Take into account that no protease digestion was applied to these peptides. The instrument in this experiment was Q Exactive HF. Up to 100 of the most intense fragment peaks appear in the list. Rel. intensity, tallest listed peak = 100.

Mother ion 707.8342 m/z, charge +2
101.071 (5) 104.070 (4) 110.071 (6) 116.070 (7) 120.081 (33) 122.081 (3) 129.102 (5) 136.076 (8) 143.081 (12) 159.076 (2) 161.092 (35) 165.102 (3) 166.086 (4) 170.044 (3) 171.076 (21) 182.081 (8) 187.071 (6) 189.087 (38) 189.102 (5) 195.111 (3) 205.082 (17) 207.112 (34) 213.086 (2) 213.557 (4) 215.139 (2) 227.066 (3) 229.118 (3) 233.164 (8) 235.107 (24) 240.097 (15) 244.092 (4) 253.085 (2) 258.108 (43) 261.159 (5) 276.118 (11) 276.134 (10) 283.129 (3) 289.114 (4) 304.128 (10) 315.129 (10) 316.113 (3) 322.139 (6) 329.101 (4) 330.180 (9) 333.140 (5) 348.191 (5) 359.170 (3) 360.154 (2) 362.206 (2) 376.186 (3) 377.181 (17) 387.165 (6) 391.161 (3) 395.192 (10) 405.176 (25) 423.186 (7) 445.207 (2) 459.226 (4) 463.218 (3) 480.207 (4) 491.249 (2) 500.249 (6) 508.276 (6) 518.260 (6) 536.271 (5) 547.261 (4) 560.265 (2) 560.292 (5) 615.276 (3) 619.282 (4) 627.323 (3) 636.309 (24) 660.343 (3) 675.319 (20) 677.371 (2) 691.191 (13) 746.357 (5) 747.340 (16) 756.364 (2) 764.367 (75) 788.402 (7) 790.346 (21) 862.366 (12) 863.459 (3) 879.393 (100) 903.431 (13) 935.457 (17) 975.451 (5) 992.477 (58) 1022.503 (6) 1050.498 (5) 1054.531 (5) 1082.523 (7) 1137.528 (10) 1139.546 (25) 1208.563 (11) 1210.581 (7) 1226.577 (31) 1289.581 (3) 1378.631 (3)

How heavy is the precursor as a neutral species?
1413.654 Da, the result of (m/z minus 1.00728) times 2.

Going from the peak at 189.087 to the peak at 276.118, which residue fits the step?
The residue matching the gap of 87.031 is serine (S), residue mass 87.032.

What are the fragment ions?
y2: 205.082
y3: 333.140
y4: 480.207
y5: 636.309
y6: 764.367
y7: 879.393
y8: 992.477
y9: 1139.546
y10: 1226.577
b2: 189.087
b3: 276.118
b4: 423.186
b5: 536.271
b8: 935.457
b9: 1082.523
b10: 1210.581
y2-18: 187.071
y3-18: 315.129
y3-17: 316.113
y5-17: 619.282
y6-18: 746.357
y6-17: 747.340
y7-17: 862.366
y8-17: 975.451
y10-18: 1208.563
b2-18: 171.076
b3-18: 258.108
b4-18: 405.176
b5-18: 518.260
b8-18(2+): 459.226
a2: 161.092
a4: 395.192
a5: 508.276
a9: 1054.531
internal-SF-28: 207.112
internal-LD: 229.118
internal-FL-28: 233.164
internal-SF: 235.107
internal-DQ: 244.092
internal-FL: 261.159
internal-FQ: 276.134
internal-SSF-18: 304.128
internal-SSF: 322.139
internal-SFL-18: 330.180
internal-SFL: 348.191
internal-FLD: 376.186
internal-FQD: 391.161
internal-SFLD: 463.218
internal-DQRF: 547.261
internal-QRFQ: 560.292
imm. Q: 101.071
imm. F: 120.081

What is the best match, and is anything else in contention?
- TSSFLDQRFQDA (99%)

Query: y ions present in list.
y2, y3, y4, y5, y6, y7, y8, y9 and y10.